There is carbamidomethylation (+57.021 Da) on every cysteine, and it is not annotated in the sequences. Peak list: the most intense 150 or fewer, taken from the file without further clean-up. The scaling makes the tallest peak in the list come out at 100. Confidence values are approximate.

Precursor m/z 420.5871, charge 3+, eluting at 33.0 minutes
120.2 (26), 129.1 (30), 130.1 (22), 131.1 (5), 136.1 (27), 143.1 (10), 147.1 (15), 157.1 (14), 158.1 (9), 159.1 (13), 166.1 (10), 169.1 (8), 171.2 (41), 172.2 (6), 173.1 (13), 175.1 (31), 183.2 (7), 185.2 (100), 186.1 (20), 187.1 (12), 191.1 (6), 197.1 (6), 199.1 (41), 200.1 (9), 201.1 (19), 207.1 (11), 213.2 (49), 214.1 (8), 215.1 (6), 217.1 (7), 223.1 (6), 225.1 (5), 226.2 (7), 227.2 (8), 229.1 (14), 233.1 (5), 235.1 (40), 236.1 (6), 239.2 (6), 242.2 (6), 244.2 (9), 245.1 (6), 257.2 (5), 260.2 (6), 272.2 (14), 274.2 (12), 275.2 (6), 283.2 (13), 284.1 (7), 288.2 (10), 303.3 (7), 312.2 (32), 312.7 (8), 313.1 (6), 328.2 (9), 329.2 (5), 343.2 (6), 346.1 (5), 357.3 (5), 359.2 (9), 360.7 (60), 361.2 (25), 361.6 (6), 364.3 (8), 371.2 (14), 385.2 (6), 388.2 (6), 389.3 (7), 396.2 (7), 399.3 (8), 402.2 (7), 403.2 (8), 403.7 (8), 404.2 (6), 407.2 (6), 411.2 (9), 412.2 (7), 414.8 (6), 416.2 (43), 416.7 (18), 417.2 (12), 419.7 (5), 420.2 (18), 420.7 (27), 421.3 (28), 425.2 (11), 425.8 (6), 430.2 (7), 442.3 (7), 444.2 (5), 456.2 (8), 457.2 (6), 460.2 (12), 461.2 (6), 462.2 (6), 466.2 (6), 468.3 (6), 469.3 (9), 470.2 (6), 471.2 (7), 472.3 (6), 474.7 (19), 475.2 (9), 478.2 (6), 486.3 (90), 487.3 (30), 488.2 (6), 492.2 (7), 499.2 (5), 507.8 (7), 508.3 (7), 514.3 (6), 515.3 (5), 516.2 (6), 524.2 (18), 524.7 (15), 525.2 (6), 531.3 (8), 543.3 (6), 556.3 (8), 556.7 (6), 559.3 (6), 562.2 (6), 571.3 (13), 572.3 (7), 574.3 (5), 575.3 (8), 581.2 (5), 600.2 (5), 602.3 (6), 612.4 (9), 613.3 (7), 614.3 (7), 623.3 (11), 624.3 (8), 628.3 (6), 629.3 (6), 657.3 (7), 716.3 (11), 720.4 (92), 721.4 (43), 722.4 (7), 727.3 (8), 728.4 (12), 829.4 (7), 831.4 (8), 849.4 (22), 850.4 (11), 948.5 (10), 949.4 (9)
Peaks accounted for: 175.1 (y1) | 185.2 (a2) | 213.2 (b2) | 288.2 (y2) | 312.7 (y5²⁺) | 360.7 (y6²⁺) | 371.2 (y3-H2O) | 389.3 (y3) | 411.2 (b4) | 425.2 (y7²⁺) | 468.3 (y4-H2O) | 469.3 (y4-NH3) | 474.7 (y8²⁺) | 486.3 (y4) | 487.3 (y4 M+1) | 524.2 (y9²⁺) | 623.3 (y5) | 720.4 (y6) | 721.4 (y6 M+1) | 849.4 (y7) | 850.4 (y7 M+1) | 948.5 (y8)
Rank 1: VLVVEPHPTLR
Confidence in the match: confident
Mods: none
Monoisotopic mass: 1258.7398 Da
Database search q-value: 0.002

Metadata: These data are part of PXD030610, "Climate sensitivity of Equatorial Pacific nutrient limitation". The sample: organism: marine plankton community; material: filtered near-surface seawater particles. The proteins were cleaved with trypsin. These are HCD spectra acquired on Orbitrap Fusion. Low-resolution MS/MS; allow 0.5 m/z on fragment masses.